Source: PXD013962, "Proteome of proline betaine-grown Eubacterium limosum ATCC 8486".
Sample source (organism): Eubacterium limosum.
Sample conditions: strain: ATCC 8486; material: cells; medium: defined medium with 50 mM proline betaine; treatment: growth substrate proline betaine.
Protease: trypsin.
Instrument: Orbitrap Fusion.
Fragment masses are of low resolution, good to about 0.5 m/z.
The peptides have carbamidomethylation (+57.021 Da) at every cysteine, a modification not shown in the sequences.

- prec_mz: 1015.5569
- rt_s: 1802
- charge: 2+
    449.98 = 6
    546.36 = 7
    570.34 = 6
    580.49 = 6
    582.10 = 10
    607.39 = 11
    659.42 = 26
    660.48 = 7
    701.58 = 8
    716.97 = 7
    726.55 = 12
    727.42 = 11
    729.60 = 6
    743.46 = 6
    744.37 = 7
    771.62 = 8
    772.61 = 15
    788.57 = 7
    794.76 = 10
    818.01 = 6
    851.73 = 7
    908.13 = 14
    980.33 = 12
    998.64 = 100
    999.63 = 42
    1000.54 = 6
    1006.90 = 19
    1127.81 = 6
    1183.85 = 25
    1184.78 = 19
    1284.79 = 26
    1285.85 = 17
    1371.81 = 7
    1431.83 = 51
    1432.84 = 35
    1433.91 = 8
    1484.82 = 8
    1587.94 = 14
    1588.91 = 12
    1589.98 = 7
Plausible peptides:
  SQNIGVFTGKPLELGGSLGR (near certain, 99%)
Theoretical neutral mass: 2029.0956 Da
Share of listed intensity explained: 73%
Bond coverage: 9 of 19
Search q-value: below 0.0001
Annotation:
m/z 546.36: y6
m/z 659.42: y7
m/z 788.57: y8
m/z 998.64: y10
m/z 1183.85: y12
m/z 1284.79: y13
m/z 1431.83: y14
m/z 1587.94: y16
m/z 794.76: y16^2
m/z 908.13: y18^2
m/z 1371.81: b13
m/z 1484.82: b14
m/z 729.60: b7-NH3
m/z 1006.90: precursor-H2O^2
m/z 660.48: y7 M+1
m/z 999.63: y10 M+1
m/z 1184.78: y12 M+1
m/z 1285.85: y13 M+1
m/z 1432.84: y14 M+1
m/z 1588.91: y16 M+1